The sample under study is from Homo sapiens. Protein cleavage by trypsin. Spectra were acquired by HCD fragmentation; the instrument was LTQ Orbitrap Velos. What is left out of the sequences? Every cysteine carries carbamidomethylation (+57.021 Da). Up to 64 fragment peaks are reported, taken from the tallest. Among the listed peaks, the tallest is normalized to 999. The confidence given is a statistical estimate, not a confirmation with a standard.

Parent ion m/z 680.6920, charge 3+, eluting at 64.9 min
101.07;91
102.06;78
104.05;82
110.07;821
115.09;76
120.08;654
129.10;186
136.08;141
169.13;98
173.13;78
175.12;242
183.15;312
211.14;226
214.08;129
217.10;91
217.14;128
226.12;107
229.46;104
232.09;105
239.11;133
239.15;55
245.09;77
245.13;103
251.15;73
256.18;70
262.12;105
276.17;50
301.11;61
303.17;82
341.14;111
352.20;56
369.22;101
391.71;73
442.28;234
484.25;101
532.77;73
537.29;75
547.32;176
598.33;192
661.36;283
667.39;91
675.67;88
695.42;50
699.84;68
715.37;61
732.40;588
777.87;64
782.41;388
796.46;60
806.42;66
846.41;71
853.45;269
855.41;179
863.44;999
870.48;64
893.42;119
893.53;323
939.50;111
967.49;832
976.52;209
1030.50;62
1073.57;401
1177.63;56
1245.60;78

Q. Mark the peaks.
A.
175.12: y1
276.17: y2
547.32: y5
661.36: y6
732.40: y7
863.44: y8
976.52: y9
1073.57: y10
537.29: y10++
256.18: b2
442.28: b4
667.39: b6
782.41: b7
391.71: b7++
853.45: b8
967.49: b9
484.25: b9++
532.77: b10++
1177.63: b11
715.37: y7-NH3
846.41: y8-NH3
239.15: b2-NH3
120.08: b2-NH3++
939.50: a9
183.15: internal PL-CO
211.14: internal PL
217.14: internal LM-CO
226.12: internal PQ
245.13: internal LM
301.11: internal DAN
341.14: internal PQD
101.07: Imm-Q
104.05: Imm-M

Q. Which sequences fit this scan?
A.
  VRVSPQDANPLMANGTLTR	very strong, 99%

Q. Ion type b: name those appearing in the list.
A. b2, b4, b6, b7, b8, b9, b10 and b11.

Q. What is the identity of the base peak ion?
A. The m/z 863.44 peak is y8, meaning the last 8 residues (MANGTLTR), charge 1+.

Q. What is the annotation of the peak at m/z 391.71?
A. The peak at m/z 391.71 is assigned to b7++, which represents the first 7 residues (VRVSPQD), charge 2+.